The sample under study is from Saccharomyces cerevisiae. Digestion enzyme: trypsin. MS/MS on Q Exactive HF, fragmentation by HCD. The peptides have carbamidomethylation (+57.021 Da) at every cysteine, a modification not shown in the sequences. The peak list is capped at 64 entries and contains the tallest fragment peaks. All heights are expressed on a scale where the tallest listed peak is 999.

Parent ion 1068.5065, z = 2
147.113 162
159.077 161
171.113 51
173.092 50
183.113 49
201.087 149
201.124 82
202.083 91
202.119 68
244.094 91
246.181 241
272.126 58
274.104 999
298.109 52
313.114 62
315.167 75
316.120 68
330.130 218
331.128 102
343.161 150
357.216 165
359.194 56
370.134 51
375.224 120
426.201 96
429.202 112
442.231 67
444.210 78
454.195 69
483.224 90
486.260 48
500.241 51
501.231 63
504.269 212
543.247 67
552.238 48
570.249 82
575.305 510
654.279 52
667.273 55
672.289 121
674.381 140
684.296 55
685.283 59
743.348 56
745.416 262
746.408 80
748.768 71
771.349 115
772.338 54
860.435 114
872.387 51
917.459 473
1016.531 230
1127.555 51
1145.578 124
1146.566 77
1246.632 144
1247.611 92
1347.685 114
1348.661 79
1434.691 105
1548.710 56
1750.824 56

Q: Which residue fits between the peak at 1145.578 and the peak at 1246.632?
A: A residue mass of 101.048, that of threonine (T), matches the observed gap of 101.054.

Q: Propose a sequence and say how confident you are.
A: TGDLGGSNSTTEVGDAVAEEVK (prob. 0.99)

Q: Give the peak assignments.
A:
y1: 147.113
b2: 159.077
internal LG: 171.113
internal AE-28: 173.092
internal AE: 201.087
internal SN: 202.083
internal GDA: 244.094
y2: 246.181
internal VGD: 272.126
b3: 274.104
internal LGGS: 315.167
internal AEE: 330.130
internal GDLG: 343.161
y3-18: 357.216
y3: 375.224
b5-18: 426.201
internal VAEE: 429.202
b5: 444.210
b6-18: 483.224
y4-18: 486.260
b6: 501.231
y4: 504.269
b7-18: 570.249
y5: 575.305
y6: 674.381
b8-18: 684.296
b8-17: 685.283
y7: 745.416
y8: 860.435
b10-18: 872.387
y9: 917.459
y10: 1016.531
y11-18: 1127.555
y11: 1145.578
y12: 1246.632
y13: 1347.685
y14: 1434.691